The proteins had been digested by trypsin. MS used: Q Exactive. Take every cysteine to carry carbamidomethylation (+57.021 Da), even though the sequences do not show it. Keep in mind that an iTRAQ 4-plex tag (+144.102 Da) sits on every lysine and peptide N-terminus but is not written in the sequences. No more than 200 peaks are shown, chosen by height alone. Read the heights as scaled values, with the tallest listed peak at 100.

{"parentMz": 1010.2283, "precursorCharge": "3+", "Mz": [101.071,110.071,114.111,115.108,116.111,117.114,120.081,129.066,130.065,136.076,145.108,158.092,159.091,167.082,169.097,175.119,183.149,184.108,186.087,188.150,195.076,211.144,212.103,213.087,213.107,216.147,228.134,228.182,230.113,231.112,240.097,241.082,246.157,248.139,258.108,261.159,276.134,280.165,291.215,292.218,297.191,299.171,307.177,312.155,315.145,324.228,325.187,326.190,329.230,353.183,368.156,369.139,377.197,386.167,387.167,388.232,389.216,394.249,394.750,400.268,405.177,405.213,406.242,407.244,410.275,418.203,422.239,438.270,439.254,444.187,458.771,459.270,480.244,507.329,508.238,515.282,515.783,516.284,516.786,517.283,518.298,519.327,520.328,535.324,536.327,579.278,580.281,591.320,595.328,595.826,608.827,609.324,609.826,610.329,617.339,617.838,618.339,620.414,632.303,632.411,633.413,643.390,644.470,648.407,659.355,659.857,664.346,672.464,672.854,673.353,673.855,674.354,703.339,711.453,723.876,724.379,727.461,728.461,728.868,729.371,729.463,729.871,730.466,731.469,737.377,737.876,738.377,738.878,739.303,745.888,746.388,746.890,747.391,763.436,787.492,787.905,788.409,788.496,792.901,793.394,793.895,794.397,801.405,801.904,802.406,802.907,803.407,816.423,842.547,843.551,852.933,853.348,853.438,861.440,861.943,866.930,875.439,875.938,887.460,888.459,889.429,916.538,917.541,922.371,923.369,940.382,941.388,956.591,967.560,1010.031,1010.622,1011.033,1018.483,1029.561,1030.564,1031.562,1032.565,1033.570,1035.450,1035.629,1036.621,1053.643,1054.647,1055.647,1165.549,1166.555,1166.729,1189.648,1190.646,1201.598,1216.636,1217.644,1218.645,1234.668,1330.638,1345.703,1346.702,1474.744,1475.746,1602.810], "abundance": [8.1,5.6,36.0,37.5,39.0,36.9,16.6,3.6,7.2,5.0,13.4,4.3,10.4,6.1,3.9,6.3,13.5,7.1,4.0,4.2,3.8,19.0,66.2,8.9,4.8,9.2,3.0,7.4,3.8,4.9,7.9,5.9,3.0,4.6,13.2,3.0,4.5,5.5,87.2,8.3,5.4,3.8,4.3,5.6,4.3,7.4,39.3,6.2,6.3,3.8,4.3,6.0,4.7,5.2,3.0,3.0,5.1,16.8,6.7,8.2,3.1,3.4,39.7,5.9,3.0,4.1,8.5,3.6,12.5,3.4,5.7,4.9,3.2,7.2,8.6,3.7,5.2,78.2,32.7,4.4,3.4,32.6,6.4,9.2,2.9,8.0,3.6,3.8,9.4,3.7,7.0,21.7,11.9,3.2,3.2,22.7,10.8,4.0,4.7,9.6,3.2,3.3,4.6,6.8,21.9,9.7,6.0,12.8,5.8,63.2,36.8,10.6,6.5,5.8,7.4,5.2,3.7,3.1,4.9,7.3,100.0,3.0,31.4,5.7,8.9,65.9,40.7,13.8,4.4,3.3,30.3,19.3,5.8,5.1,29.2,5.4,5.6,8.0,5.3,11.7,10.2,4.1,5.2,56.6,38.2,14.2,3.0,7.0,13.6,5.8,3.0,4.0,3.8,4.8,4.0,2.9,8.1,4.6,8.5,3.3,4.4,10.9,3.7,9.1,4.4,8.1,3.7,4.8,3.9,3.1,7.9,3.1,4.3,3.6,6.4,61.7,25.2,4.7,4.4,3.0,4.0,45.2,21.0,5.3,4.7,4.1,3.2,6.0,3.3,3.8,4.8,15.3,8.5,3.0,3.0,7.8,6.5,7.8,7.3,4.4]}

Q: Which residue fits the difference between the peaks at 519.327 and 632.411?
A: With a residue mass of 113.084, leucine or isoleucine (L/I) matches the gap of 113.084.

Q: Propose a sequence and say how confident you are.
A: ALAKDEDWQEQFLIPNLPLIDK (confident)

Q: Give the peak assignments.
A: 729.463 [y5]; 291.215 [y1]; 516.284 [b7++]; 212.103 [int. PN]; 737.876 [b10++]; 673.353 [b9++]; 1031.562 [b7]; 801.904 [b11++]; 1053.643 [y8]; 738.377 [b10++ isotope]; 406.242 [y2]; 325.187 [int. IPN]; 116.111 [tag reporter]; 802.406 [b11++ isotope]; 115.108 [tag reporter]; 117.114 [tag reporter]; 673.855 [b9++ isotope]; 114.111 [tag reporter]; 516.786 [b7++ isotope]; 519.327 [y3]; 730.466 [y5 isotope]; 787.492 [b5]; 1032.565 [b7 isotope]; 609.324 [b8++]; 1054.647 [y8 isotope]; 211.144 [int. IP]; 394.249 [b5++]; 120.081 [F immonium]; 1217.644 [b8]; 802.907 [b11++ 2nd isotope]; 738.878 [b10++ 2nd isotope]; 842.547 [y6]; 183.149 [int. IP-CO]; 145.108 [whole tag]; 258.108 [int. QE]; 672.464 [b4]; 439.254 [int. PLID]; 609.826 [b8++ isotope]; 793.394 [b11-NH3++]; 916.538 [b6]; 674.354 [b9++ 2nd isotope]; 159.091 [W immonium]; 793.895 [b11-NH3++ isotope]; 632.411 [y4]; 216.147 [b1]; 535.324 [int. PNLPL]; 422.239 [int. PNLP]; 1218.645 [b8 isotope]; 292.218 [y1 isotope]; 400.268 [b3]; 101.071 [Q immonium]; 875.439 [b12++]; 788.496 [b5 isotope]; 240.097 [int. QE-H2O]; 1474.744 [b10]; 1345.703 [b9]; 324.228 [int. LIP]; 1475.746 [b10 isotope]; 729.371 [b10-H2O++ isotope]; 184.108 [int. PN-CO]; 648.407 [int. PNLPLI]; 394.750 [b5++ isotope]; 1346.702 [b9 isotope]; 520.328 [y3 isotope]; 329.230 [b2]; 326.190 [int. IPN isotope]; 664.346 [b9-H2O++]; 1189.648 [a8]; 407.244 [y2 isotope]; 711.453 [y5-H2O]; 843.551 [y6 isotope]; 458.771 [b6++]; 731.469 [y5 2nd isotope]; 792.901 [b11-H2O++]; 1055.647 [y8 2nd isotope]; 386.167 [int. QEQ]; 389.216 [y2-NH3]; 728.868 [b10-H2O++]; 459.270 [int. AKD]; 956.591 [y7]; 213.107 [int. PN isotope]; 1033.570 [b7 2nd isotope]; 632.303 [int. KDED]; 644.470 [a4]; 875.938 [b12++ isotope]; 248.139 [int. QF-CO]; 276.134 [int. QF]; 1602.810 [b11]; 517.283 [b7++ 2nd isotope]; 368.156 [int. QEQ-H2O]; 315.145 [int. WQ]; 188.150 [a1]; 794.397 [b11-NH3++ 2nd isotope]; 1036.621 [y8-NH3]; 230.113 [int. QE-CO]; 917.541 [b6 isotope]; 438.270 [int. LIPN]; 444.187 [int. WQE]; 1190.646 [a8 isotope]; 1166.729 [y9]; 633.413 [y4 isotope]; 610.329 [b8++ 2nd isotope]; 405.177 [int. EQF]; 228.134 [int. NL]; 729.871 [b10-H2O++ 2nd isotope]; 387.167 [int. EQF-H2O]; 388.232 [y2-H2O]; 803.407 [b11++ 3rd isotope]; 1035.629 [y8-H2O]; 261.159 [int. FL]; 866.930 [b12-NH3++]; 536.327 [int. PNLPL isotope]

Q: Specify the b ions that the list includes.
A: b1, b2, b3, b4, b5, b6, b7, b8, b9, b10, b11 and b12.

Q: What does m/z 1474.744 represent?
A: That peak, m/z 1474.744, is b10: the first 10 residues (ALAKDEDWQE), charge 1+.

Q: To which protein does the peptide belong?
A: Nipsnap homolog 3A (Nipsnap3a, B1AWZ3), residues 102 to 123.